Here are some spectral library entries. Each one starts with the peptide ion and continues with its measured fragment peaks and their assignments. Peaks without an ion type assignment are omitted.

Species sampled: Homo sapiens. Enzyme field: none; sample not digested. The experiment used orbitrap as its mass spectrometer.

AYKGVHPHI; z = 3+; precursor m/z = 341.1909
[136.076,1.00] <imm(Y)>
[207.113,0.27] <a2>
[269.162,0.24] <y2>
[294.157,0.15] <int(GVH)>
[366.214,0.37] <y3>
[422.252,0.14] <int(KGVH)>
[485.264,0.10] <y4-18>
[656.352,0.15] <b6>
[659.363,0.23] <y6>
[787.458,0.14] <y7>
Match confidence: very high, 99%